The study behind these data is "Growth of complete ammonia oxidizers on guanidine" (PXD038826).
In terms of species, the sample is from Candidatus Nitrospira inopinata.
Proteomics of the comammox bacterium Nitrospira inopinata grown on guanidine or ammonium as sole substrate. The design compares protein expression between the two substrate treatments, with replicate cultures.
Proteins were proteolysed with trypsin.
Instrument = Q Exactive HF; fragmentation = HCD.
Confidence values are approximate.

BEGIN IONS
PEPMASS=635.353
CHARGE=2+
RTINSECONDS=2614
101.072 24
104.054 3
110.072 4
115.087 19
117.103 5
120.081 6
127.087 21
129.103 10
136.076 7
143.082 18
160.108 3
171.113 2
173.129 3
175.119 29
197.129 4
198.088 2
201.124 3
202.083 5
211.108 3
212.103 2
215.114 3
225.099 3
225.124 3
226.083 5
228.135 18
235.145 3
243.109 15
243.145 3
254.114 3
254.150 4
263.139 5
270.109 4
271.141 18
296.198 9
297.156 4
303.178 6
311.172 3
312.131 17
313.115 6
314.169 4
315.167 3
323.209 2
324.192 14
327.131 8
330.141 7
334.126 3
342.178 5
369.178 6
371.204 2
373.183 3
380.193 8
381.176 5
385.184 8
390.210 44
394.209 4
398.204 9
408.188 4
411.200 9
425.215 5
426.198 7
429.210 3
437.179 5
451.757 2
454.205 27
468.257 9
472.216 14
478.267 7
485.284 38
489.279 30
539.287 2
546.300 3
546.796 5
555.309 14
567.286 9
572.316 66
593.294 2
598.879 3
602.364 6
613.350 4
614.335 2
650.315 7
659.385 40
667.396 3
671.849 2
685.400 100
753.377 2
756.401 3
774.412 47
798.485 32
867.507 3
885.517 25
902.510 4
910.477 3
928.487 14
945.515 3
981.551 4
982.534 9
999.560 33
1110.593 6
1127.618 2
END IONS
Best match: [+43.0058]-VQNSILSPNVR
Conf.: 90%
Formula: C53H92N18O18
Share of listed intensity explained: 56%
Bond coverage: 8 of 10
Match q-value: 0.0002
Source protein: Glucose-1-phosphate adenylyltransferase (glgC, A0A0S4KXV4)
Location: 327-337
Peak annotations:
175.119 → y1
485.284 → y4
572.316 → y5
685.400 → y6
798.485 → y7
885.517 → y8
999.560 → y9
1127.618 → y10
143.082 → b1
271.141 → b2
385.184 → b3
472.216 → b4
371.204 → y3-17
468.257 → y4-17
667.396 → y6-18
867.507 → y8-18
981.551 → y9-18
982.534 → y9-17
1110.593 → y10-17
555.309 → y10-18^2+
254.114 → b2-17
454.205 → b4-18
567.286 → b5-18
115.087 → a1
243.145 → a2
173.129 → int SI-28
201.124 → int SI
202.083 → int NS
212.103 → int PN
215.114 → int QN-28
243.109 → int QN
297.156 → int NSI-18
311.172 → int PNV
312.131 → int QNS-18
315.167 → int NSI
330.141 → int QNS
398.204 → int SPNV
101.072 → Imm-Q